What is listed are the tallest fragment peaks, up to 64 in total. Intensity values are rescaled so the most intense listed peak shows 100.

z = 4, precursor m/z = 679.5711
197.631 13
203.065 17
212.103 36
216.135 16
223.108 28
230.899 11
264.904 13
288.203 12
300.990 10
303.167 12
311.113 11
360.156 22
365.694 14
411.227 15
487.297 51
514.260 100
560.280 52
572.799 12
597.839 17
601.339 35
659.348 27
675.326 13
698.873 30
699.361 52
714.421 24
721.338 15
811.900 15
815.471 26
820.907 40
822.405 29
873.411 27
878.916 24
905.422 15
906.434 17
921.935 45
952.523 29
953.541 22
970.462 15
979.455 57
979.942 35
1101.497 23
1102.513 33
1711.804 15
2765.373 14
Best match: SSKPNPFDSDDESDNKHTLNPSKR
Posterior probability: 0.99
Modified residues: none
Molecular formula: C112H175N35O44
Mass error: +0.8 ppm
Bonds covered: 12 of 23
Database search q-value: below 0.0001
Neutral mass: 2714.255 Da
Order not fixed by the main ion series: S1-K3, P4-N5, P6-F7, S9-D10, D11-E12, S13-D14, N15-K16, P21-R24
Fragment annotation:
| m/z | ion |
|---|---|
| 487.297 | y4 |
| 601.339 | y5 |
| 714.421 | y6 |
| 815.471 | y7 |
| 952.523 | y8 |
| 597.839 | y10^2+ |
| 698.873 | y12^2+ |
| 820.907 | y14^2+ |
| 921.935 | y16^2+ |
| 979.455 | y17^2+ |
| 1101.497 | y19^2+ |
| 303.167 | b3 |
| 514.260 | b5 |
| 873.411 | b8 |
| 811.900 | y14-H2O^2+ |
| 675.326 | prec-NH3^4+ |
| 203.065 | internal DS |
| 212.103 | internal PN |
| 216.135 | internal SK |
| 360.156 | internal PFD |

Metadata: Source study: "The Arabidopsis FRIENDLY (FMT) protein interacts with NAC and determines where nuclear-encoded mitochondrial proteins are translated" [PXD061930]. The analysed material came from Arabidopsis thaliana. Recorded for this sample: material: seedlings; time: 8 days growth, 6 h biotin labelling; medium: liquid medium; extract: streptavidin-purified biotinylated proteins, on-bead trypsin digest. Digestion of the proteins employed trypsin. Run on Q Exactive Plus.